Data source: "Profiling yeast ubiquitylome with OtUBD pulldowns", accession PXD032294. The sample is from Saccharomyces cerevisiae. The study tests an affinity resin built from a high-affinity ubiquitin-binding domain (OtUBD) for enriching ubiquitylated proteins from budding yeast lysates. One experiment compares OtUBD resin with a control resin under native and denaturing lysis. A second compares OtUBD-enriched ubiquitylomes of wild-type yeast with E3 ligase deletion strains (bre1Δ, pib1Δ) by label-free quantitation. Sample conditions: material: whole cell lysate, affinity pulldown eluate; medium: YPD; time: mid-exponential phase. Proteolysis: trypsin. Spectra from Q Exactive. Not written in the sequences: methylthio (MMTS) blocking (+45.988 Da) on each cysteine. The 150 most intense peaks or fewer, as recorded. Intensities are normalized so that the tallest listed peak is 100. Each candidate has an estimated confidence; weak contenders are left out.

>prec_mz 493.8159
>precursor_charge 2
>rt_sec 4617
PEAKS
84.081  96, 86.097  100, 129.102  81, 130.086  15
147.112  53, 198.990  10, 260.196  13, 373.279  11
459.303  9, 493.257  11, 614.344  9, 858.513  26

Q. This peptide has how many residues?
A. 9 residues in total.

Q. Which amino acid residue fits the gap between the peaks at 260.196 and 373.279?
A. The step is 113.083; leucine or isoleucine (L/I) has residue mass 113.084 and matches it.

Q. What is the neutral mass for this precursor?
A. Taking the proton mass 1.00728 off the m/z and then multiplying by 2 gives 985.617 Da.

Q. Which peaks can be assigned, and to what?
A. 147.112 [y1] | 260.196 [y2] | 373.279 [y3] | 858.513 [y8] | 614.344 [b6] | 129.102 [y1-18] | 130.086 [y1-17] | 84.081 [imm K-17] | 86.097 [imm L/I]

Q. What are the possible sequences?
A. KGDVITILK
Probability: 0.99